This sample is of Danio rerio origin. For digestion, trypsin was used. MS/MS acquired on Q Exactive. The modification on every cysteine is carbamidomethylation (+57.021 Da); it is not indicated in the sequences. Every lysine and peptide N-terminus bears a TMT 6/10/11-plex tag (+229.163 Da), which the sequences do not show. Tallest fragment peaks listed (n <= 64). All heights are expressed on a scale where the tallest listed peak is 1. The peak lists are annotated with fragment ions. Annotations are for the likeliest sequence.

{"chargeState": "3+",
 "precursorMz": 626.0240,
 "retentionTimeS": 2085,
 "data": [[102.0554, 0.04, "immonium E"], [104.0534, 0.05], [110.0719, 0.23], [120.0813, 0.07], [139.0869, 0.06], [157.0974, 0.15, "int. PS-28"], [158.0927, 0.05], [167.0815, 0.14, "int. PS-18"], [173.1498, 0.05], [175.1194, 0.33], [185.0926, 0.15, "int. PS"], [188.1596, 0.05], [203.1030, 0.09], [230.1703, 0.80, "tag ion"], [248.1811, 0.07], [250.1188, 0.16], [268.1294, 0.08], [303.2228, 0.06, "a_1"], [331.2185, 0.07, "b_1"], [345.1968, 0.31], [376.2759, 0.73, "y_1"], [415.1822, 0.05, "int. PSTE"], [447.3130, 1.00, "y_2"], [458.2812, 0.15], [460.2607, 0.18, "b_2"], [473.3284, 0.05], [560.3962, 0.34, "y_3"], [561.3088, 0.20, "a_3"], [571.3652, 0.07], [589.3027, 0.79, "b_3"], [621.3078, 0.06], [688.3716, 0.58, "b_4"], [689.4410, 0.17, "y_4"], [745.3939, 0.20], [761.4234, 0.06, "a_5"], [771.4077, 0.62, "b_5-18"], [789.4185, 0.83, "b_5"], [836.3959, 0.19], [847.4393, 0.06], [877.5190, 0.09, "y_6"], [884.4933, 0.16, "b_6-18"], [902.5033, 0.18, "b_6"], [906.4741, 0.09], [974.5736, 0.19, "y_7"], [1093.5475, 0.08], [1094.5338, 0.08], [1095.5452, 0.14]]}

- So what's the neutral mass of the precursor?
  1875.050 Da, the result of (m/z minus 1.00728) times 3.

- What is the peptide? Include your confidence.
  TEEVTIPSTELAK, high